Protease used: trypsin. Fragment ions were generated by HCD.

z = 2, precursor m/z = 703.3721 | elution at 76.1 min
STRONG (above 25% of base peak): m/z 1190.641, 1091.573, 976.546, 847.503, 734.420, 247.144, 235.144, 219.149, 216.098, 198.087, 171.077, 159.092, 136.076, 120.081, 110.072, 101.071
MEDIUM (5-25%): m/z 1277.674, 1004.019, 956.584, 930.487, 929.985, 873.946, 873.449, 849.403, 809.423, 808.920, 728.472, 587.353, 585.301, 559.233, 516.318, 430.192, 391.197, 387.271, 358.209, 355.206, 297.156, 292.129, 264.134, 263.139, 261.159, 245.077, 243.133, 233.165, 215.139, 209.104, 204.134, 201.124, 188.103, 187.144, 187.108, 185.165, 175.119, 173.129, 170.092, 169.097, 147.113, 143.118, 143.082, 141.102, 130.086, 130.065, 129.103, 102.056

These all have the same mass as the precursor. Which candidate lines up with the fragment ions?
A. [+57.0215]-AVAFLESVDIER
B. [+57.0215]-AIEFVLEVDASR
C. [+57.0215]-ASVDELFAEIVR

Select C ([+57.0215]-ASVDELFAEIVR).

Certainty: 85%
Peak assignments: 101.071 -> a1+, 102.056 -> Imm-E, 120.081 -> Imm-F, 169.097 -> int(SV-H2O), 175.119 -> y1+, 187.108 -> int(SV), 188.103 -> a2+, 198.087 -> b2-H2O+, 215.139 -> int(EL-CO), 216.098 -> b2+, 233.165 -> int(LF-CO), 243.133 -> int(EL), 245.077 -> int(DE), 261.159 -> int(LF), 297.156 -> b3-H2O+, 387.271 -> y3+, 430.192 -> b4+, 516.318 -> y4+, 559.233 -> b5+, 587.353 -> y5+, 734.420 -> y6+, 847.503 -> y7+, 976.546 -> y8+, 1091.573 -> y9+, 1190.641 -> y10+, 1277.674 -> y11+